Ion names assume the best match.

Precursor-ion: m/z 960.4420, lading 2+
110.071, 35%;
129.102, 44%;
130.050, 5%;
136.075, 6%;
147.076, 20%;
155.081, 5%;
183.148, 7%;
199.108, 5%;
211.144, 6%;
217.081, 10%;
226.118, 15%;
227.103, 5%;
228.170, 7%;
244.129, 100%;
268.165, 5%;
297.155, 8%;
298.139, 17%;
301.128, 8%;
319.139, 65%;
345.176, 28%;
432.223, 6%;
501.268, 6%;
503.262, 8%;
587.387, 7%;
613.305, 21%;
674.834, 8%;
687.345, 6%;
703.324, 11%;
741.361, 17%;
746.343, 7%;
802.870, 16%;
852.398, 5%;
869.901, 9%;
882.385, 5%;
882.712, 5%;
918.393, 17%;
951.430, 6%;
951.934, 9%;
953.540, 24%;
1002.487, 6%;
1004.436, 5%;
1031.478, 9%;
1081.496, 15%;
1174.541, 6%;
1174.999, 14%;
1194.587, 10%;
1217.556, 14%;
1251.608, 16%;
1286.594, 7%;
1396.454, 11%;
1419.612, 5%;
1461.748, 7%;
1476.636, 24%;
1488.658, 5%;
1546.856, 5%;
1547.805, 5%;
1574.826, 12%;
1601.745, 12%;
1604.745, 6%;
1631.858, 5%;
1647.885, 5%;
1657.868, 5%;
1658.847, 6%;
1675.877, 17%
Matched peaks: y2 +HY (319.14), y3 +I (432.22), y4 +A (503.26), y6 +QD (746.34), y8 +GD (918.39), y9 +L (1031.48), y10 +W (1217.56), y12 +SD (1419.61), y13 +G (1476.64), y14 +K (1604.75), y14++ (802.87), y15++ +V (852.40), b2 +DT (217.08), b5 +VKG (501.27), b7 +SD (703.32), b9 +WL (1002.49), b11 +GD (1174.54), b14 +QDA (1488.66), b15 +I (1601.75), b16++ +H (869.90), y2-H2O (301.13), b3-H2O (298.14), p-H2O++ (951.43), p-NH3++ (951.93), imm. H (110.07), imm. Y (136.08)
Assignment: DTVKGSDWLGDQDAIHY, probability 0.99
Modified residues: none
Elemental formula: C84H122N22O30
Monoisotopic mass: 1918.8697 Da
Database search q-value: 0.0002
Observed mass: 1918.869 Da
Order taken from the database: D1-T2, S6-D7, G10-D11, Q12-D13

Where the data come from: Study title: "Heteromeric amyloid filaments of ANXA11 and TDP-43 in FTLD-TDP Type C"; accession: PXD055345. In terms of species, the sample is from Homo sapiens. Conditions of this sample: material: prefrontal cortex, sarkosyl-insoluble filament extract; clinical group: FTLD-TDP type C; extract: sarkosyl-insoluble, chymotrypsin digest; fraction: 2. The digestion used chymotrypsin. Tandem mass spectra were obtained on Q Exactive Plus by means of HCD fragmentation.